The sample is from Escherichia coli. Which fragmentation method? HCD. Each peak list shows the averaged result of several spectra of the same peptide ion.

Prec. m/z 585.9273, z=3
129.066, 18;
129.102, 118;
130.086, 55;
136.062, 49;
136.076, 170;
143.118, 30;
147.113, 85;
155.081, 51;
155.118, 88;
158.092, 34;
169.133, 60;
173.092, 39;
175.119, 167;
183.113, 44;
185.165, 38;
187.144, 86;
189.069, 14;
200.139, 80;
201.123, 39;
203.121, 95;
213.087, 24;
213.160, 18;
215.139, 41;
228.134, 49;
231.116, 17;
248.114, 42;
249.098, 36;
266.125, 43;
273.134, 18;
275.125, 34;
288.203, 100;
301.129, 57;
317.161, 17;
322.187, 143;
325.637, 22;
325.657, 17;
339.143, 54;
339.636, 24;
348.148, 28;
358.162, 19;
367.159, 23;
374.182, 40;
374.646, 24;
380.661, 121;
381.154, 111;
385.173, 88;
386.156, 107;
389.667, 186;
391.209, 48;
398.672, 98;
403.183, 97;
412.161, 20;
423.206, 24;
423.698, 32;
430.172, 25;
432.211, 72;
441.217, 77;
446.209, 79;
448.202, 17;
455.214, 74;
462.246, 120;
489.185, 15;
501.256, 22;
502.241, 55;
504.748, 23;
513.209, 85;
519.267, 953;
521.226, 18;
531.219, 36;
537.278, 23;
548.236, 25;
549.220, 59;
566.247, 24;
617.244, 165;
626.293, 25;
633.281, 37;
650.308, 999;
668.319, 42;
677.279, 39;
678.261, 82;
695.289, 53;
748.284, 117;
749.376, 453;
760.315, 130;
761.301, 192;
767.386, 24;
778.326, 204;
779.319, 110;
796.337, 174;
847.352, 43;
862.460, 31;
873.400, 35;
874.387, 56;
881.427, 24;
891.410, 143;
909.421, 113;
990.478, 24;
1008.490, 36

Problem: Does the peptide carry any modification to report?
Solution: Yes. Modification list: phosphorylation on S12.

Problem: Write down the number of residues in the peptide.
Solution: It has 14 residues.

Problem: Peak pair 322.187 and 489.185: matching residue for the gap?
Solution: Observed difference: 166.998. Matching residue: serine (S) with phosphorylation. Residue mass: 166.998.

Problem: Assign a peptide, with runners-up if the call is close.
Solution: QHHYETIVMGAS[+79.9663]FR (99%)

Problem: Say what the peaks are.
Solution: int GA 129.066 | Imm-Y 136.076 | y1-17 158.092 | y1 175.119 | int IV-28 185.165 | int TI-28 187.144 | int MG 189.069 | int VM-28 203.121 | int IV 213.160 | int TI 215.139 | int VM 231.116 | b2-18 248.114 | b2-17 249.098 | b2 266.125 | int HY-28 273.134 | int HH 275.125 | int HY 301.129 | y2 322.187 | y6-98(2+) 325.657 | b5-18(2+) 339.143 | b5-17(2+) 339.636 | b5(2+) 348.148 | y6(2+) 374.646 | b3-18 385.173 | b3-17 386.156 | b6-18(2+) 389.667 | y3-98 391.209 | b6(2+) 398.672 | b3 403.183 | int HYE-18 412.161 | int HYE 430.172 | b7-18(2+) 446.209 | b7(2+) 455.214 | y4-98 462.246 | y3 489.185 | b8(2+) 504.748 | y5-98 519.267 | int HYET 531.219 | b4-18 548.236 | b4-17 549.220 | b4 566.247 | y5 617.244 | y6-98 650.308 | b5-17 678.261 | b5 695.289 | y6 748.284 | y7-98 749.376 | b6-18 778.326 | b6-18 iso1 779.319 | b6 796.337 | y7 847.352 | y8-98 862.460 | a7 881.427 | b7-18 891.410 | b7 909.421 | b8-18 990.478 | b8 1008.490

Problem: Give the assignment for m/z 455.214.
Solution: m/z 455.214 is assigned as b7(2+), that is, the first 7 residues (QHHYETI), charge 2+.